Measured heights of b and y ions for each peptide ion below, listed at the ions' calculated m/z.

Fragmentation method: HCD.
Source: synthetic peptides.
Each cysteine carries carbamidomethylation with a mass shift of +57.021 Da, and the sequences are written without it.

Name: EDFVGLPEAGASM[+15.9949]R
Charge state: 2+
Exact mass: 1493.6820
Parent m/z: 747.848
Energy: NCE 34
mz, norm. int., annotation
175.119, 94, y1
245.077, 754, b2
392.145, 377, b3
409.186, 38, y3
417.692, 151, y8^2
491.214, 19, b4
537.245, 94, y5
548.235, 94, b5
608.282, 151, y6
661.319, 19, b6
737.325, 57, y7
834.377, 999, y8
947.461, 57, y9
1004.483, 283, y10
1103.551, 38, y11
END

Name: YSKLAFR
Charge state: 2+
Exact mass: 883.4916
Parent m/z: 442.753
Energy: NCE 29
mz, norm. int., annotation
175.119, 120, y1
251.103, 110, b2
317.705, 320, y5^2
322.187, 80, y2
361.221, 340, y6^2
379.198, 40, b3
393.224, 529, y3
492.282, 70, b4
506.309, 999, y4
563.319, 10, b5
634.404, 410, y5
721.436, 420, y6
END

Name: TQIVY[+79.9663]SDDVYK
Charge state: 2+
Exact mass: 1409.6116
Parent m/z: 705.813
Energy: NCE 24
mz, norm. int., annotation
147.113, 40, y1
230.114, 999, b2
310.176, 50, y2
343.198, 400, b3
409.245, 30, y3
442.266, 90, b4
524.271, 30, y4
534.718, 60, y8^2
591.260, 350, y9^2
639.298, 20, y5
655.289, 40, y10^2
685.296, 30, b5
726.330, 110, y6
969.360, 450, y7
1002.382, 40, b8
1068.429, 739, y8
1101.450, 20, b9
1181.513, 959, y9
END

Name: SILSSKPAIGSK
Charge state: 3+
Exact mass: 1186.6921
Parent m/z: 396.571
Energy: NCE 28
mz, norm. int., annotation
147.113, 80, y1
201.123, 420, b2
234.145, 50, y2
286.674, 40, y6^2
291.166, 110, y3
314.207, 10, b3
350.721, 70, y7^2
394.237, 110, y8^2
404.250, 80, y4
437.753, 659, y9^2
475.287, 50, y5
494.295, 999, y10^2
550.837, 10, y11^2
572.340, 739, y6
700.435, 80, y7
787.467, 200, y8
874.499, 140, y9
END

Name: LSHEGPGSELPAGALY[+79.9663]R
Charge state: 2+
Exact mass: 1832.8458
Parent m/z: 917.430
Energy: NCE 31
mz, norm. int., annotation
175.119, 170, y1
338.182, 509, b3
418.149, 60, y2
467.225, 500, b4
524.246, 410, b5
531.233, 70, y3
659.291, 180, y5
678.321, 70, b7
684.321, 70, y13^2
730.328, 60, y6
817.372, 909, y15^2
827.381, 999, y7
860.888, 210, y16^2
894.395, 180, b9
940.465, 270, y8
1007.479, 390, b10
1213.561, 240, y11
1303.628, 80, b14
1310.614, 569, y12
1367.635, 839, y13
1496.678, 90, y14
END

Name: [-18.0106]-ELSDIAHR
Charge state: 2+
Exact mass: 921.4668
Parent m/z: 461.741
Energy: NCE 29
mz, norm. int., annotation
175.119, 220, y1
225.123, 130, b2
248.653, 160, y4^2
306.167, 110, y5^2
312.178, 330, y2
349.683, 390, y6^2
383.215, 999, y3
406.225, 30, y7^2
427.182, 380, b4
496.299, 330, y4
540.266, 70, b5
611.326, 180, y5
698.358, 180, y6
748.362, 30, b7
END

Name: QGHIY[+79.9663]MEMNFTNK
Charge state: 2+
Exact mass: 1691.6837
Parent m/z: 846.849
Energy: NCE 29
mz, norm. int., annotation
147.113, 270, y1
261.156, 789, y2
323.146, 330, b3
362.203, 609, y3
509.272, 260, y4
592.717, 50, b9^2
623.315, 280, y5
754.309, 999, y11^2
782.820, 130, y12^2
883.398, 170, y7
1014.438, 410, y8
1070.384, 90, b8
1257.468, 649, y9
1370.552, 320, y10
1546.585, 50, b12
END

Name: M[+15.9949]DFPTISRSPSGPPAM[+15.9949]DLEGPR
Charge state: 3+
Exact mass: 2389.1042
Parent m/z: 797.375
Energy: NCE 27
mz, norm. int., annotation
263.070, 315, b2
329.193, 43, y3
410.138, 445, b3
501.240, 11, y9^2
549.766, 130, y10^2
571.320, 33, y5
574.774, 33, b10^2
578.277, 33, y11^2
670.319, 22, y13^2
686.347, 11, y6
695.327, 11, b13^2
721.323, 11, b6
779.372, 11, b15^2
791.886, 11, y15^2
833.382, 11, y7
835.402, 141, y16^2
891.944, 54, y17^2
942.468, 76, y18^2
990.994, 999, y19^2
1001.472, 65, y9
1051.488, 11, b9
1064.528, 87, y20^2
1098.525, 22, y10
1122.042, 22, y21^2
1235.573, 11, b11
1292.594, 33, b12
END

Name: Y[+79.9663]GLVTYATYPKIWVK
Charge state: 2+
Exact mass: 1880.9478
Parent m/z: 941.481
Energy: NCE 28
mz, norm. int., annotation
147.113, 240, y1
246.181, 230, y2
301.058, 290, b2
414.142, 809, b3
432.261, 270, y3
513.211, 140, b4
545.345, 80, y4
614.259, 230, b5
685.379, 130, y11^2
734.914, 150, y12^2
770.492, 779, y6
777.322, 70, b6
933.556, 240, y7
1034.603, 559, y8
1105.641, 729, y9
1268.704, 519, y10
1369.751, 999, y11
END

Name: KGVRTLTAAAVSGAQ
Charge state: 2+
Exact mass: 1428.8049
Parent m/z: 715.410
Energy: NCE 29
mz, norm. int., annotation
147.076, 999, y1
218.114, 260, y2
275.135, 180, y3
362.167, 380, y4
414.259, 20, b8^2
449.777, 210, b9^2
461.235, 170, y5
485.296, 649, b10^2
532.273, 60, y6
534.830, 300, b11^2
578.346, 250, b12^2
606.857, 250, b13^2
642.375, 360, b14^2
655.425, 60, b6
756.473, 40, b7
827.510, 90, b8
898.547, 210, b9
969.584, 470, b10
1068.652, 609, b11
1155.684, 210, b12
1212.706, 200, b13
1283.743, 310, b14
1301.717, 60, y14
END

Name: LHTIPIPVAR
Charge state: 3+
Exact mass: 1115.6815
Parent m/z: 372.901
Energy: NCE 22
mz, norm. int., annotation
175.119, 20, y1
221.642, 380, y4^2
246.156, 40, y2
251.150, 30, b2
281.671, 130, b5^2
345.224, 80, y3
352.198, 40, b3
442.277, 999, y4
465.282, 340, b4
555.361, 50, y5
562.335, 170, b5
675.419, 50, b6
END

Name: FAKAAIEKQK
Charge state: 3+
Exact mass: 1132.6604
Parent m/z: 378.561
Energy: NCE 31
mz, norm. int., annotation
147.113, 420, y1
202.137, 50, y3^2
209.626, 20, b4^2
219.113, 300, b2
245.145, 60, b5^2
266.658, 40, y4^2
275.171, 509, y2
301.687, 10, b6^2
323.200, 140, y5^2
347.208, 100, b3
358.719, 120, y6^2
366.208, 10, b7^2
394.237, 310, y7^2
403.266, 649, y3
418.245, 330, b4
430.255, 20, b8^2
458.285, 889, y8^2
489.282, 919, b5
493.803, 879, y9^2
532.309, 999, y4
602.366, 120, b6
645.393, 310, y5
716.430, 470, y6
731.409, 40, b7
787.467, 989, y7
859.504, 30, b8
END